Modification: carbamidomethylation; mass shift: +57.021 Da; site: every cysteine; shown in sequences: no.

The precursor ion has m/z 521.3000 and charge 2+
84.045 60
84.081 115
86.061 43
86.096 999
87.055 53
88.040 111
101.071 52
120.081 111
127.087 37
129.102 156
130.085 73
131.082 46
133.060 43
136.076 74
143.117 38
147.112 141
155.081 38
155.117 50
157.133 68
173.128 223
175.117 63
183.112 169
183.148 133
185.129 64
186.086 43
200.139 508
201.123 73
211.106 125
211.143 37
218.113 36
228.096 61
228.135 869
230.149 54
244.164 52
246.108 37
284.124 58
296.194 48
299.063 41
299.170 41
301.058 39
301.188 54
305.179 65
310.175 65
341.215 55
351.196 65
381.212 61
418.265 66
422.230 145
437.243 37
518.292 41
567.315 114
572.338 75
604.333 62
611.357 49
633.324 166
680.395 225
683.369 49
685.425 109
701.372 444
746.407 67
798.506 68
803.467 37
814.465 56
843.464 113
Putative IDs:
  LNIPGELGTK - 0.99
Modified residues: none
Explained intensity: 59%
Cleavages seen: 6 of 9
Species: Saccharomyces cerevisiae
Precursor neutral mass: 1040.585 Da
Order not fixed by the main ion series: L1-N2, G5-E6, G8-T9
Peaks accounted for: 84.045 [imm E-H2O], 84.081 [imm K-NH3], 86.096 [imm L/I], 87.055 [imm N], 127.087 [int(PG-CO)], 129.102 [y1-H2O], 130.085 [y1-NH3], 147.112 [y1], 155.081 [int(PG)], 183.148 [int(IP-CO)], 200.139 [a2], 211.106 [b2-NH3], 211.143 [int(IP)], 228.135 [b2], 230.149 [y2-H2O], 284.124 [int(PGE)], 305.179 [y3], 341.215 [b3], 351.196 [y7(2+)], 418.265 [y4], 604.333 [y6], 683.369 [y7-H2O], 701.372 [y7], 814.465 [y8]

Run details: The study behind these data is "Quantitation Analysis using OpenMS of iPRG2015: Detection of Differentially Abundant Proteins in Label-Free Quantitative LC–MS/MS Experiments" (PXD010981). Species of origin: Saccharomyces cerevisiae. The sample: strain: S288c (ATCC 204508); material: tryptic digest of whole cells with spiked-in protein digests; spike-in mixture: sample 1. Proteolysis was carried out with trypsin. The mass spectrometer used was Q Exactive, with HCD as the fragmentation method.